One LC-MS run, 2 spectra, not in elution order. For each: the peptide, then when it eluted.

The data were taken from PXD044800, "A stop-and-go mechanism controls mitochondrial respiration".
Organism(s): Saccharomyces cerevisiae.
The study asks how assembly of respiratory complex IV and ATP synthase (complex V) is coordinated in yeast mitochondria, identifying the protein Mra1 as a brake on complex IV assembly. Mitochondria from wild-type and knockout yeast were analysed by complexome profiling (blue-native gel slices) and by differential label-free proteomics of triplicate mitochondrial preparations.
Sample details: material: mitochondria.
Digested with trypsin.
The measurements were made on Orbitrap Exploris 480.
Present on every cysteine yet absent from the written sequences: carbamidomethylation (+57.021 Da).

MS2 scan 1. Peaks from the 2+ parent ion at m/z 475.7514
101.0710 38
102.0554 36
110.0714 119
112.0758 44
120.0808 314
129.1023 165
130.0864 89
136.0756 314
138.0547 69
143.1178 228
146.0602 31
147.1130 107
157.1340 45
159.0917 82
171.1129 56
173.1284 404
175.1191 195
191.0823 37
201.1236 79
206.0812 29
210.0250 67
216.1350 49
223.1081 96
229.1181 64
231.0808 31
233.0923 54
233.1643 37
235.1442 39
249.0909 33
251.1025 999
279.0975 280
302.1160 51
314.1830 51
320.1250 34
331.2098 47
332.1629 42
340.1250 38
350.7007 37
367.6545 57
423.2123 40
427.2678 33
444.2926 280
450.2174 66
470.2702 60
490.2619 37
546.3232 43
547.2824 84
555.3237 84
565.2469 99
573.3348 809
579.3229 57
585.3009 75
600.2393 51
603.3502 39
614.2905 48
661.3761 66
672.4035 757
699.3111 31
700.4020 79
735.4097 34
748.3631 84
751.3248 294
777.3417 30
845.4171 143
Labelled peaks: 175.1191 is y1 +R; 331.2098 is y2 +K(fo); 444.2926 is y3 +L; 573.3348 is y4 +E; 672.4035 is y5 +V; 279.0975 is b2 +DY; 314.1830 is y2-NH3; 427.2678 is y3-NH3; 555.3237 is y4-H2O; 251.1025 is a2; 201.1236 is int VE-CO; 229.1181 is int VE; 102.0554 is immonium E; 136.0756 is immonium Y
Top hit: DYVELK(fo)R (prob. 90%)
RT (min): 71.3

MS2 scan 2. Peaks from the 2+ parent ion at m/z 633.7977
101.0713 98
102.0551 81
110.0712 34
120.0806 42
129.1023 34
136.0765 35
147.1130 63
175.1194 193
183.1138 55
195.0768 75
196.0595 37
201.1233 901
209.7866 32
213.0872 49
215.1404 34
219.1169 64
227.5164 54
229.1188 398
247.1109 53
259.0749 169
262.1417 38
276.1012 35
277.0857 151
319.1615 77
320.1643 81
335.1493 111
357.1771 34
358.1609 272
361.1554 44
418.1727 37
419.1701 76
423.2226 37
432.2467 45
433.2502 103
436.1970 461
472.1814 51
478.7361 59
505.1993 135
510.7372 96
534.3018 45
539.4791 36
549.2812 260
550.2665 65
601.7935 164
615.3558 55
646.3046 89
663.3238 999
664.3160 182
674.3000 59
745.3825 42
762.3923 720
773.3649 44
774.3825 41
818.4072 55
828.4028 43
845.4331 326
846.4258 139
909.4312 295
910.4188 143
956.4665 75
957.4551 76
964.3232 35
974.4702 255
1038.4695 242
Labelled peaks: 175.1194 is y1 +R; 335.1493 is y2 +C; 436.1970 is y3 +T; 549.2812 is y4 +I; 663.3238 is y5 +N; 762.3923 is y6 +V; 909.4312 is y7 +M(ox); 1038.4695 is y8 +Q(deam); 229.1188 is b2 +DL; 358.1609 is b3 +Q(deam); 505.1993 is b4 +M(ox); 419.1701 is y3-NH3; 845.4331 is y7-CH4SO; 974.4702 is y8-CH4SO; 510.7372 is y8-H2O(2+); 201.1233 is a2; 601.7935 is precursor-CH4SO(2+); 215.1404 is int IT; 219.1169 is int M(ox)V-CO; 247.1109 is int M(ox)V; 277.0857 is int Q(deam)M(ox); 361.1554 is int M(ox)VN
Top hit: DLQ(deam)M(ox)VNITCR (prob. 90%)
RT (min): 79.0